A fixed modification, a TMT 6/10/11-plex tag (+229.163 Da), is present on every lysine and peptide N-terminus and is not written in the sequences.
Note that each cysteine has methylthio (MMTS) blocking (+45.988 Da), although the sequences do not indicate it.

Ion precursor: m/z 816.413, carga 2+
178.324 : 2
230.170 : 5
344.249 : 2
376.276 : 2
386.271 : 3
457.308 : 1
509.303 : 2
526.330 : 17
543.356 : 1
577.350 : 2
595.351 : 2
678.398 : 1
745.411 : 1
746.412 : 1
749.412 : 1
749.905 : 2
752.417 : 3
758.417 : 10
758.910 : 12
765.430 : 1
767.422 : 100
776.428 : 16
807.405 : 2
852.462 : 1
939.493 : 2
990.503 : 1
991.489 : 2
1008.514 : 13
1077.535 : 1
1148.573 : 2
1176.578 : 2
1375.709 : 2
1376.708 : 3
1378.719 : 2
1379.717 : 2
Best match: RASCSSSTGGSK
Certainty: 0.90
Calculated monoisotopic mass: 1630.8173 Da; Explained intensity: 17%; Backbone bonds with an ion: 8 of 11; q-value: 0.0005; Protein: Glycogen [starch] synthase, muscle (Gys1, Q9Z1E4); Measured neutral mass: 1630.811 Da
Explained peaks: 376.276 -> y1, 577.350 -> y4, 678.398 -> y5, 765.430 -> y6, 852.462 -> y7, 939.493 -> y8, 386.271 -> b1, 457.308 -> b2, 526.330 -> b3-H2O, 807.405 -> p-H2O++, 230.170 -> tag ion

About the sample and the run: Organism(s): Mus musculus. Sample details: strain: C57BL/6J; material: quadriceps muscle; extract: TiO2 phosphopeptide enrichment (acetyl-lysine flow-through); sex: male; mixed groups: young, aged, aged + Corylin, pooled reference. Digested with trypsin. Instrument used: Orbitrap Fusion Lumos.